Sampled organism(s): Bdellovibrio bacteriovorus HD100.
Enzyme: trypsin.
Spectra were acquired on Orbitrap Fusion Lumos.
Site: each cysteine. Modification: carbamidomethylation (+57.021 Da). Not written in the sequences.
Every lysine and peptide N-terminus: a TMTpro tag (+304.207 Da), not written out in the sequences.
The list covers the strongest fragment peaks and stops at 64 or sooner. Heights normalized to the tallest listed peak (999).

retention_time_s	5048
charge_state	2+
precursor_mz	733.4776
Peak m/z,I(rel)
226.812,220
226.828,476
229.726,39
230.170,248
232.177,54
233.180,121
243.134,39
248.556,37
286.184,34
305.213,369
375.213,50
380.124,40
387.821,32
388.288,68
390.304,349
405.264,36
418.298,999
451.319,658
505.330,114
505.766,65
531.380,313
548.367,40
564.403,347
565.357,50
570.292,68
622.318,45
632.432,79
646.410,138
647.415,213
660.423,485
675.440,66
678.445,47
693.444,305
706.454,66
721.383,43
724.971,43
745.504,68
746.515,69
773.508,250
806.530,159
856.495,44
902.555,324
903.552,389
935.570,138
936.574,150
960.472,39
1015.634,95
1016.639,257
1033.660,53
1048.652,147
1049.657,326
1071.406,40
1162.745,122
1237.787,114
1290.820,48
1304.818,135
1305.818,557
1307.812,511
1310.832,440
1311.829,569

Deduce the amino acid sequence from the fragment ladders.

Precursor: m/z 733.4776; charge: 2+; neutral mass: 1464.941 Da.

y ladder as read from the C-terminus, with water plus a proton (19.018) as the base:
y1 451.319: +432.301 = K(+304.21)
y2 564.403: +113.084 = L/I
y3 693.444: +129.041 = E
y4 806.530: +113.086 = L/I
y5 935.570: +129.040 = E
y6 1048.652: +113.082 = L/I
From the last y ion up to MH+: 417.30 = L/I with the terminal +304.21

b series, read from the N-terminus, beginning at a proton (1.007):
b1 418.298: +417.291 = L/I with the terminal +304.21
b2 531.380: +113.082 = L/I
b3 660.423: +129.043 = E
b4 773.508: +113.085 = L/I
b5 902.555: +129.047 = E
b6 1015.634: +113.079 = L/I
From: last b ion; to: whole peptide (MH+ - H2O); difference: 432.30 = K(+304.21)

The matching sequence is ILEIELK, which has a calculated mass of 1464.941 Da. The ladders do not distinguish L from I.

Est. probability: 99%
Identified fragments: 451.319 [y1 +K], 564.403 [y2 +L], 693.444 [y3 +E], 806.530 [y4 +I], 935.570 [y5 +E], 1048.652 [y6 +L], 418.298 [b1 +I], 531.380 [b2 +L], 660.423 [b3 +E], 773.508 [b4 +I], 902.555 [b5 +E], 1015.634 [b6 +L], 675.440 [y3-H2O], 390.304 [a1], 632.432 [a3], 724.971 [precursor-NH3++], 243.134 [int. LE], 305.213 [tag ion], 936.574 [y5 iso1]